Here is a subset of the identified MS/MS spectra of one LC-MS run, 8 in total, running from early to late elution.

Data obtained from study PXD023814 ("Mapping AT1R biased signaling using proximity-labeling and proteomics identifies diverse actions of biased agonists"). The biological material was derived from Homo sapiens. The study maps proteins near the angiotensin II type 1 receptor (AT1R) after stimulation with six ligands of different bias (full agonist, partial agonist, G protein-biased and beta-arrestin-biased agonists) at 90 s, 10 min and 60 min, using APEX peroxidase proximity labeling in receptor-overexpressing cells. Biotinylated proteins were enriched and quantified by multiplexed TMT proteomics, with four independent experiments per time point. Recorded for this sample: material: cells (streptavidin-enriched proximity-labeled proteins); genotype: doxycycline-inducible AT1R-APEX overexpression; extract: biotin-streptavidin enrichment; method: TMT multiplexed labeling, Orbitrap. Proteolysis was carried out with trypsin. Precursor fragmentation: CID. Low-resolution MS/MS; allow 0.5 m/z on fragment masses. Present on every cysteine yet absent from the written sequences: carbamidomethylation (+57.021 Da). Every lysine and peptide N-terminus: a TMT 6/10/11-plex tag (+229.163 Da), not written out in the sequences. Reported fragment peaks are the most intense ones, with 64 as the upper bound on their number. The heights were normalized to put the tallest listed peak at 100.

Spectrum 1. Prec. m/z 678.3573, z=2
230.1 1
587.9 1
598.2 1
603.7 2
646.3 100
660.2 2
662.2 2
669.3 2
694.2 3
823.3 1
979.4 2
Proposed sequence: M[+15.9949]GVEGCTK
Conf.: 90%
Monoisotopic mass: 1354.6991 Da
Identified fragments:
- b4+, 662.2
- prec-H2O++, 669.3
- y4+, 694.2

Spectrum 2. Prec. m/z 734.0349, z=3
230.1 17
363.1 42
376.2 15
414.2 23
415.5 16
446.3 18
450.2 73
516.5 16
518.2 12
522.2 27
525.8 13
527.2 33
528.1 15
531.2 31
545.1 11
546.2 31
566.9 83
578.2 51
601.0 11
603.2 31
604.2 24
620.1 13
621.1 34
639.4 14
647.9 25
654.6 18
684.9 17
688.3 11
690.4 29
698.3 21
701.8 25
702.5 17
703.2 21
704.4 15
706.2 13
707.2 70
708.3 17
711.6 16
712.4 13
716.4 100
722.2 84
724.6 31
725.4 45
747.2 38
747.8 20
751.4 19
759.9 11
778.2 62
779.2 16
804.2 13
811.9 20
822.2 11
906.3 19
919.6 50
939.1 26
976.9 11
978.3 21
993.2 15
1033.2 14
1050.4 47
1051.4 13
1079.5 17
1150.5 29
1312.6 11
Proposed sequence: ALIYNSSTAGSQAEQSGMR
Conf.: 99%
Monoisotopic mass: 2199.0793 Da
Identified fragments:
- y3+, 363.1
- b2+, 414.2
- y4+, 450.2
- y10++, 525.8
- b3+, 527.2
- b3+ iso1, 528.1
- b9-H2O++, 566.9
- y5+, 578.2
- b11++, 647.9
- b4+, 690.4
- y6+, 707.2
- y6+ iso1, 708.3
- b13++, 747.2
- y7+, 778.2
- y7+ iso1, 779.2
- b14++, 811.9
- y8+, 906.3
- b16++, 919.6
- b17-H2O++, 939.1
- b7+, 978.3
- y9+, 993.2
- y10+, 1050.4
- y10+ iso1, 1051.4
- b8+, 1079.5
- b9+, 1150.5

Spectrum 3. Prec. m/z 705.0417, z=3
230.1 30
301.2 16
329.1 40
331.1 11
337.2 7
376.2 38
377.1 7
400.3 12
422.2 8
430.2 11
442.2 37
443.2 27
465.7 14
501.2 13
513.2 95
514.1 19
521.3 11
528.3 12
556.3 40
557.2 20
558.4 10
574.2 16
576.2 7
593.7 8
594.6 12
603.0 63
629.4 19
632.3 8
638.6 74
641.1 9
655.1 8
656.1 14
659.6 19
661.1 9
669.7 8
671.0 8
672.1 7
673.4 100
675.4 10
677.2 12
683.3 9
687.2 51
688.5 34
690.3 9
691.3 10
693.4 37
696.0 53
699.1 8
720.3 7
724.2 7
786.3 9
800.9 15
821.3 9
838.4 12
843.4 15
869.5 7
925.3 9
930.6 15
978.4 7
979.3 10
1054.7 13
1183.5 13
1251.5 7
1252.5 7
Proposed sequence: GLLPNNSEESGICHK
Conf.: 99%
Monoisotopic mass: 2112.1039 Da
Identified fragments:
- y3++, 337.2
- y1+, 376.2
- y1+ iso1, 377.1
- b2+, 400.3
- y5++, 422.2
- y6++, 465.7
- y2+ or b3+, 513.2
- y7-H2O++, 521.3
- y8++, 594.6
- y9-H2O++, 629.4
- y9++, 638.6
- y3+, 673.4
- prec-H2O+++, 699.1
- b5+, 724.2
- y4+, 786.3
- y12++ or b13++, 800.9
- b6-NH3+, 821.3
- b6+, 838.4
- y5+, 843.4
- b14++, 869.5
- b7+, 925.3
- y6+, 930.6
- b9+, 1183.5
- b10-H2O+, 1252.5

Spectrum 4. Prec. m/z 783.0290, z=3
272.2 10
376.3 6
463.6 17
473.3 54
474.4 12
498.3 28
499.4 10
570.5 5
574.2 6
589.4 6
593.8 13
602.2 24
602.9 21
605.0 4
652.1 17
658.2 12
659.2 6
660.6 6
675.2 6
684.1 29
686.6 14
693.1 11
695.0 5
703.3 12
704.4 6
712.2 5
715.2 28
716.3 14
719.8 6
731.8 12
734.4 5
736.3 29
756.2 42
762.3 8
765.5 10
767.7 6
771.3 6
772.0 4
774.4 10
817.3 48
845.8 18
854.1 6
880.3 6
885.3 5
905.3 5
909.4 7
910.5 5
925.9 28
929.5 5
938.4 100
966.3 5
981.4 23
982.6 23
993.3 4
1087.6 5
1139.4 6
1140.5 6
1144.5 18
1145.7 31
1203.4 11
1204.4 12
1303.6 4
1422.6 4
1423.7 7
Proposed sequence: ISTLGDCYYCVAGCPEPR
Conf.: 90%
Monoisotopic mass: 2346.0646 Da
Identified fragments:
- y2+, 272.2
- y4+, 498.3
- y4+ iso1, 499.4
- y10++, 605.0
- b9++, 652.1
- y5+, 658.2
- y5+ iso1, 659.2
- y11++, 686.6
- y6+, 715.2
- y6+ iso1, 716.3
- b10++, 731.8
- b12++, 817.3
- b13++, 845.8
- y8+, 885.3
- b8+, 1139.4

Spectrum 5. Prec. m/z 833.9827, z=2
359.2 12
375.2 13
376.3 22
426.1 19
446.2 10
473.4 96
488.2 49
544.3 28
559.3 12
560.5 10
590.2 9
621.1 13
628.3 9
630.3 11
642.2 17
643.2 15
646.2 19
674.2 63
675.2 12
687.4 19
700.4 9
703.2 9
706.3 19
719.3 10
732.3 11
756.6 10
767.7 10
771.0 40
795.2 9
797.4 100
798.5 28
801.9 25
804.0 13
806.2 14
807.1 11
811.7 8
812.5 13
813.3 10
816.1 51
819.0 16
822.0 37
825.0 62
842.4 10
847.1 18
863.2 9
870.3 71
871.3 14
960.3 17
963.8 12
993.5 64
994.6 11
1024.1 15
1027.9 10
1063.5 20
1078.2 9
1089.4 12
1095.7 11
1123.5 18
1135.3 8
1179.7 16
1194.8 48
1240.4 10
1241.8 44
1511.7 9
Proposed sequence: EEWPVPGVAPK
Conf.: 99%
Monoisotopic mass: 1665.9496 Da
Identified fragments:
- b1+, 359.2
- y1+, 376.3
- y2+, 473.4
- b2+, 488.2
- y3+, 544.3
- a3+, 646.2
- b3+, 674.2
- b3+ iso1, 675.2
- y5+, 700.4
- y6+, 797.4
- y6+ iso1, 798.5
- prec-H2O++, 825.0
- b5+, 870.3
- b5+ iso1, 871.3
- y8+, 993.5
- y8+ iso1, 994.6
- b8+, 1123.5
- y9+, 1179.7
- b9+, 1194.8

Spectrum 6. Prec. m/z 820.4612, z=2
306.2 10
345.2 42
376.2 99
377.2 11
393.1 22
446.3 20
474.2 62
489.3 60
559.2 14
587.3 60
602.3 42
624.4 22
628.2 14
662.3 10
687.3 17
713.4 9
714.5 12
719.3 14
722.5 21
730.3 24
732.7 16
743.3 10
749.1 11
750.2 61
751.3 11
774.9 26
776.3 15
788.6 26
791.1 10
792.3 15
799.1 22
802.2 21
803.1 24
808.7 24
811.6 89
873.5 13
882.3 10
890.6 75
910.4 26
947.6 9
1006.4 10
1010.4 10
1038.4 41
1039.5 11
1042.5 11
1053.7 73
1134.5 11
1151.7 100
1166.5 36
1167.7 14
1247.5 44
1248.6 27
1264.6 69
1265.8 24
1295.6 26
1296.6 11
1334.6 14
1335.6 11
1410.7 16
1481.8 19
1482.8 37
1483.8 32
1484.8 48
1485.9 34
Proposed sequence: DELYCQLIK
Conf.: 99%
Monoisotopic mass: 1638.9057 Da
Identified fragments:
- b1+, 345.2
- y1+, 376.2
- y1+ iso1, 377.2
- a2+ or y5++, 446.3
- b2+, 474.2
- y2+, 489.3
- a3+, 559.2
- b3+, 587.3
- y3+, 602.3
- y4-NH3+, 713.4
- y4+, 730.3
- b4+, 750.2
- b4+ iso1, 751.3
- prec-H2O++, 811.6
- y5-NH3+, 873.5
- y5+, 890.6
- b5+, 910.4
- b6+, 1038.4
- b6+ iso1, 1039.5
- y6+, 1053.7
- b7-NH3+, 1134.5
- y7+, 1166.5
- b8-NH3+, 1247.5
- b8-NH3+ iso1, 1248.6
- b8+, 1264.6
- b8+ iso1, 1265.8
- y8+, 1295.6
- y8+ iso1, 1296.6

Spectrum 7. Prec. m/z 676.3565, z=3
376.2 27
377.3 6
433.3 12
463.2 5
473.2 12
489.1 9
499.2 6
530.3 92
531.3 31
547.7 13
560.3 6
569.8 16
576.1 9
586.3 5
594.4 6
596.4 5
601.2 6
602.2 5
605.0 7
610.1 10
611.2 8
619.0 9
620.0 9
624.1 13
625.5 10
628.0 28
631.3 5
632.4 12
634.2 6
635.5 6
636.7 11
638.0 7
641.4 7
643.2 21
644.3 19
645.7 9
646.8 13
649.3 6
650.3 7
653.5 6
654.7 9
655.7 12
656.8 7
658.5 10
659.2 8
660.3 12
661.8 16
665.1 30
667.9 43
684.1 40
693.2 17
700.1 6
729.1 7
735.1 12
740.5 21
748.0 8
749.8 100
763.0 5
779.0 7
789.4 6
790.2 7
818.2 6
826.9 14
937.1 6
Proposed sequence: SAESMSDGVGSFLPGK
Conf.: 90%
Monoisotopic mass: 2026.0447 Da
Identified fragments:
- y1+, 376.2
- y1+ iso1, 377.3
- y2+, 433.3
- b3-H2O+, 499.2
- y3+, 530.3
- y3+ iso1, 531.3
- b4-H2O+, 586.3
- y4+, 643.2
- y11++, 646.8
- b12-H2O++, 684.1
- b12++, 693.2
- b13++, 749.8

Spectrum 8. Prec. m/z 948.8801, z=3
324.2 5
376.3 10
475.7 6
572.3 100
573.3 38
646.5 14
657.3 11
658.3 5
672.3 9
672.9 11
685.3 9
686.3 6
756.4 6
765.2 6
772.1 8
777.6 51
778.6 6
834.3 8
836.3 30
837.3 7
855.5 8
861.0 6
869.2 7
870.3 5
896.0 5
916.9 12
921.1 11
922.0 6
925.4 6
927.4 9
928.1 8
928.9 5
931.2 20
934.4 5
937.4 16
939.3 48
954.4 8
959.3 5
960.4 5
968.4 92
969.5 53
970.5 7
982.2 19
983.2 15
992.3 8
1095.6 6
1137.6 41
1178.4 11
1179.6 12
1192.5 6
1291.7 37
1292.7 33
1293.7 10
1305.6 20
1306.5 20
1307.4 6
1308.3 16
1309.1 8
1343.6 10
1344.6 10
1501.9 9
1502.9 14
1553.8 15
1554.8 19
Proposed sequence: VVPNESIPIIPIPDDMEAIPVK
Conf.: 90%
Monoisotopic mass: 2843.6124 Da
Identified fragments:
- y1+, 376.3
- y3+, 572.3
- y3+ iso1, 573.3
- b10++, 646.5
- y10++, 672.3
- y4+, 685.3
- y5+, 756.4
- y12++, 777.6
- b6+, 855.5
- y15++, 939.3
- b7+, 968.4
- b7+ iso1, 969.5
- b9+, 1178.4
- b10+, 1291.7
- b10+ iso1, 1292.7
- y10+, 1343.6
- y10+ iso1, 1344.6
- b12+, 1501.9
- y12+, 1553.8